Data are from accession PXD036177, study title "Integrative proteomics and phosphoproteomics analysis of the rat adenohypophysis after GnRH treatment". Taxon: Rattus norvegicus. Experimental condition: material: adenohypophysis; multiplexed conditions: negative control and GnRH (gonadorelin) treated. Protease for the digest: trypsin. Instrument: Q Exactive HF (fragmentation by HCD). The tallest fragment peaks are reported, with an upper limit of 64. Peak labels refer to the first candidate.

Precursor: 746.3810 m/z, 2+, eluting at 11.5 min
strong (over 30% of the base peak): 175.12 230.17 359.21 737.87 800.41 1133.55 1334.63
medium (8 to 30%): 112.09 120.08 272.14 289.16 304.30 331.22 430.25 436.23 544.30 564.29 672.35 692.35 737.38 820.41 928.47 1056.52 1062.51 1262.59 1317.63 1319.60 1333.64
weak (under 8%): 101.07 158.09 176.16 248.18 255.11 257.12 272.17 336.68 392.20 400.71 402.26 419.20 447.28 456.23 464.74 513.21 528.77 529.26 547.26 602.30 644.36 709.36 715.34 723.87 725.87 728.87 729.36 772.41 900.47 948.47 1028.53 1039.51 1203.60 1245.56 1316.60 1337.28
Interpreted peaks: precursor-NH3^2 = 737.87, b1 = 359.21, y1 = 175.12, cleaved tag = 230.17, y9 = 1133.55, b5 = 800.41, b6 = 928.47, b4 = 672.35, b7 = 1056.52, b3 = 544.30, b2 = 430.25, a1 = 331.22, precursor-H2O^2 = 737.38, y2-NH3 = 272.14, b9 = 1317.63, y6 = 820.41, y8 = 1062.51, imm F = 120.08, y5 = 692.35, y3 = 436.23, imm R-NH3 = 112.09, y2 = 289.16, y4 = 564.29, y7 = 948.47, a4 = 644.36, y3-NH3 = 419.20, b8 = 1203.60, y1-NH3 = 158.09, internal QQ = 257.12, a2 = 402.26, imm Q = 101.07, y4-NH3 = 547.26, a7 = 1028.53, b7-NH3 = 1039.51, a6 = 900.47
Ranking:
1. (tmt)-EANQQQQFNR	99%
Modifications: a TMT 6/10/11-plex tag on the N-terminus | Mass error: +3.1 ppm | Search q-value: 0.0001 | Observed mass: 1490.747 Da | Order not shown by the fragments: none